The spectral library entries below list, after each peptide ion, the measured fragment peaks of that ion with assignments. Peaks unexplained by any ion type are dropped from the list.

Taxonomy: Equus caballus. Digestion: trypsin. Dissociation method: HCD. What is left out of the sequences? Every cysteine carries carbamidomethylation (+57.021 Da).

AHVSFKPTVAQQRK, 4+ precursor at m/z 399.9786
209.104	1000 [b2],
630.374	503 [y5],
308.172	450 [b3],
464.275	407 [y8^2+],
181.109	294 [a2],
729.439	282 [y6],
830.481	276 [y7],
559.328	203 [y4],
415.746	195 [y7^2+],
280.168	162 [y4^2+],
315.689	159 [y5^2+],
927.526	131 [y8],
524.262	121 [b5-H2O],
542.303	116 [y4-NH3],
365.221	115 [y6^2+],
455.273	113 [y8-H2O^2+],
431.277	112 [y3]
Confidence: high, 99%

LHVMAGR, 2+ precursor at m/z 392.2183
533.288	1000 [y5],
110.072	699 [Imm-H],
434.219	617 [y4],
251.151	588 [b2],
335.677	470 [y6^2+],
209.140	257 [HV-CO internal],
223.156	248 [a2],
175.119	154 [y1],
237.135	153 [HV internal],
86.097	141 [Imm-L/I],
286.151	130 [y3-NH3],
158.093	115 [y1-NH3],
215.115	104 [y2-NH3],
350.218	77 [b3],
231.117	70 [VM internal],
303.178	68 [y3],
203.122	67 [VM-CO internal],
112.087	54 [Imm-R-NH3],
670.344	52 [y6],
417.192	45 [y4-NH3],
203.085	32 [MA internal],
516.262	30 [y5-NH3],
232.140	26 [y2],
302.153	25 [VMA internal],
104.053	21 [Imm-M],
175.090	20 [MA-CO internal],
332.212	14 [b3-H2O]
Confidence: high, 99%

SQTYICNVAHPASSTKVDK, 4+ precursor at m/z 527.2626
237.123	1000 [TY-CO internal],
932.505	708 [y9],
216.098	611 [b2],
757.377	273 [y14^2+],
262.140	242 [y2],
265.117	228 [TY internal],
209.104	221 [AH internal],
275.081	189 [CN internal],
374.149	169 [CNV internal],
466.756	161 [y9^2+],
814.422	158 [y15^2+ iso1],
764.412	144 [y7],
677.360	143 [y13^2+],
361.210	133 [y3],
835.462	125 [y8],
572.303	124 [PASSTK internal],
813.917	112 [y15^2+],
199.072	112 [b2-NH3],
299.136	106 [b3-H2O],
317.146	103 [b3],
445.184	99 [CNVA internal],
1140.606	94 [y11],
914.496	90 [y9-H2O],
1069.565	90 [y10],
274.123	86 [IC internal],
422.218	84 [NVAH internal],
181.109	74 [y3^2+],
169.098	73 [PA internal],
535.288	73 [y10^2+],
308.172	72 [VAH internal],
186.124	71 [NV-CO internal],
244.129	66 [y2-H2O],
388.166	61 [ICN internal],
214.120	61 [NV internal],
489.305	59 [y4],
188.103	55 [a2],
235.120	55 [HP internal],
462.196	54 [b4-H2O],
748.862	49 [y14-NH3^2+]
Confidence: high, 99%